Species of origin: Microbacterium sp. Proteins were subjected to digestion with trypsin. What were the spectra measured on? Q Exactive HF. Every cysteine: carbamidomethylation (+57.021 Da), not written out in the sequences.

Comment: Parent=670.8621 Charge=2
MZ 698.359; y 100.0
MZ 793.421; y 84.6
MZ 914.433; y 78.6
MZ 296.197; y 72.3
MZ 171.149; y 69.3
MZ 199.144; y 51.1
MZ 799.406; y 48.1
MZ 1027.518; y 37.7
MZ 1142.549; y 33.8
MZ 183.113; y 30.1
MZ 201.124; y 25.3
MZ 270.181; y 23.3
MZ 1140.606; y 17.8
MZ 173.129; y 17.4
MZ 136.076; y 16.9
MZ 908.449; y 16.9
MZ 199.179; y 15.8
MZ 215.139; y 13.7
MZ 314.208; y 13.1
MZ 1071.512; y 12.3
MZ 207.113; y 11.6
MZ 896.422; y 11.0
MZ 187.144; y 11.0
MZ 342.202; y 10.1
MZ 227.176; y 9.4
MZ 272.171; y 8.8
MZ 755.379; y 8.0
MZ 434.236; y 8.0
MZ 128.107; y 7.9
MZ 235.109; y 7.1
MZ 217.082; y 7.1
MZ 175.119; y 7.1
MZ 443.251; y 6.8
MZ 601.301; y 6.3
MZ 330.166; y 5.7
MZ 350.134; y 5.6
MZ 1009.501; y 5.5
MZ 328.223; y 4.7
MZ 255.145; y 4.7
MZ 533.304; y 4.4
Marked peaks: 175.119 y(1), 272.171 y(2), 601.301 y(7), 698.359 y(8), 799.406 y(9), 914.433 y(10), 1027.518 y(11), 1140.606 y(12), 201.124 b(2), 314.208 b(3), 255.145 y(2)-NH3, 896.422 y(10)-H2O, 1009.501 y(11)-H2O, 183.113 b(2)-H2O, 296.197 b(3)-H2O, 173.129 a(2), 187.144 int TL-CO, 199.179 int LL-CO, 215.139 int TL, 217.082 int DT, 227.176 int LL, 328.223 int TLL, 330.166 int LDT, 342.202 int LLD, 443.251 int TLLD
Best match: VTLLDTPSGGGAPR
Match probability: 99%
Modifications: none | Theoretical neutral mass: 1339.7096 Da | Cleavages seen: 8 of 13 | Precursor neutral mass: 1339.710 Da | Stretches of unproven order: V1-T2, S8-A12
Apparently also in the isolation window: VVAYDPYVTSAR, charge 2, m/z 670.84; its peaks: 199.144 b(2), 270.181 b(3), 434.236 y(4), 533.304 y(5), 793.421 y(7), 908.449 y(8), 1071.512 y(9), 1142.549 y(10)